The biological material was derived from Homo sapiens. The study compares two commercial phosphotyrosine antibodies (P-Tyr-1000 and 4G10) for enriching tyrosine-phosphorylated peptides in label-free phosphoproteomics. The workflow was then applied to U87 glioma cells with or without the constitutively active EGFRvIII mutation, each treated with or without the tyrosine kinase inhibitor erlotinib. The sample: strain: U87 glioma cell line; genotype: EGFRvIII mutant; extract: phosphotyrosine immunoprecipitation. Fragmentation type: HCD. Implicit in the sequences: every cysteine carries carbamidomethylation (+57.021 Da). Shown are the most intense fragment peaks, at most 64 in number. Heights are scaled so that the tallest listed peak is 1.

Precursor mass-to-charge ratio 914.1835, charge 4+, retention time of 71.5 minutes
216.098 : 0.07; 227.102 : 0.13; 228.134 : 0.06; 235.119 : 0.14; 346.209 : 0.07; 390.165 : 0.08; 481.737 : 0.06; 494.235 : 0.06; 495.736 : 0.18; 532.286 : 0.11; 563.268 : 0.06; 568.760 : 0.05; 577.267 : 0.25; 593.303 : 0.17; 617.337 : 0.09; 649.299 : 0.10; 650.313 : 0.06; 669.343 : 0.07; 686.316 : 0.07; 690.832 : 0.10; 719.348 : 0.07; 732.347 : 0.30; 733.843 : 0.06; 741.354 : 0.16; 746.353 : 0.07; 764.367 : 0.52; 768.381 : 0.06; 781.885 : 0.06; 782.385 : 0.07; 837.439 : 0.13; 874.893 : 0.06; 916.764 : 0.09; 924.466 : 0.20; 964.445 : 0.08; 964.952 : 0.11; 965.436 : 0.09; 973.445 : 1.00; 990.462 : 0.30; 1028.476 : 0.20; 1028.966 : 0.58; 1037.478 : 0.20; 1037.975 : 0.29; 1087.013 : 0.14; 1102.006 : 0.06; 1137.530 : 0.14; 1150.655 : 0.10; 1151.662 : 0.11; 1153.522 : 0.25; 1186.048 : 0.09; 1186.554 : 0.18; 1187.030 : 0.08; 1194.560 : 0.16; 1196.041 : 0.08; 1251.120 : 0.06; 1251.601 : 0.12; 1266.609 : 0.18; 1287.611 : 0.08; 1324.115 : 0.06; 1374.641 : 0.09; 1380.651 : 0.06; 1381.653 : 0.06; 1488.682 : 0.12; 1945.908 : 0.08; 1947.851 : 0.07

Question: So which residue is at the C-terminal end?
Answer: Lysine, i.e. K.

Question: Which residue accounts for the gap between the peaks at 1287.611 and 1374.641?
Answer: Observed difference: 87.030. Matching residue: serine (S). Residue mass: 87.032.

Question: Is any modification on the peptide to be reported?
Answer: Modifications to report: none.

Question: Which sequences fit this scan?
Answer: PHSTAVGNPEYLNTVQPTCVNSTFDSPAHWAQK
ID confidence: 99%
Could also be: none

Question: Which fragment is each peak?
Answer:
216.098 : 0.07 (internal-NT); 227.102 : 0.13 (internal-PE); 228.134 : 0.06 (internal-LN); 235.119 : 0.14 (b2); 346.209 : 0.07 (y3); 390.165 : 0.08 (internal-PEY); 481.737 : 0.06 (?); 494.235 : 0.06 (b5); 495.736 : 0.18 (b10++); 532.286 : 0.11 (y4); 563.268 : 0.06 (internal-PAHWA); 568.760 : 0.05 (?); 577.267 : 0.25 (b11++); 593.303 : 0.17 (b6); 617.337 : 0.09 (?); 649.299 : 0.10 (y17+++); 650.313 : 0.06 (?); 669.343 : 0.07 (y5); 686.316 : 0.07 (?); 690.832 : 0.10 (b13++); 719.348 : 0.07 (?); 732.347 : 0.30 (b14-H2O++); 733.843 : 0.06 (?); 741.354 : 0.16 (b14++); 746.353 : 0.07 (b8-H2O); 764.367 : 0.52 (b8); 768.381 : 0.06 (?); 781.885 : 0.06 (b15-H2O++); 782.385 : 0.07 (b15-H2O++ isotope); 837.439 : 0.13 (y7); 874.893 : 0.06 (?); 916.764 : 0.09 (?); 924.466 : 0.20 (y8); 964.445 : 0.08 (y17-H2O++); 964.952 : 0.11 (y17-H2O++ isotope); 965.436 : 0.09 (?); 973.445 : 1.00 (y17++); 990.462 : 0.30 (b10); 1028.476 : 0.20 (y18-H2O++); 1028.966 : 0.58 (y18-NH3++); 1037.478 : 0.20 (y18++); 1037.975 : 0.29 (y18++ isotope); 1087.013 : 0.14 (y19++); 1102.006 : 0.06 (?); 1137.530 : 0.14 (y20++); 1150.655 : 0.10 (?); 1151.662 : 0.11 (?); 1153.522 : 0.25 (b11); 1186.048 : 0.09 (y21-NH3++); 1186.554 : 0.18 (y10); 1187.030 : 0.08 (?); 1194.560 : 0.16 (y21++); 1196.041 : 0.08 (?); 1251.120 : 0.06 (?); 1251.601 : 0.12 (?); 1266.609 : 0.18 (b12); 1287.611 : 0.08 (y11); 1324.115 : 0.06 (y23-NH3++); 1374.641 : 0.09 (y12); 1380.651 : 0.06 (b13); 1381.653 : 0.06 (b13 isotope); 1488.682 : 0.12 (y13); 1945.908 : 0.08 (?); 1947.851 : 0.07 (?)

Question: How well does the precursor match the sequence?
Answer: Calculated m/z 914.1824 implies an error of +1.2 ppm.

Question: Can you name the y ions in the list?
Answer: y3, y4, y5, y7, y8, y10, y11, y12, y13, y17, y18, y19, y20 and y21.

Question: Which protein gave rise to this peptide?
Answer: Epidermal growth factor receptor (EGFR, P00533), residues 1128 to 1160.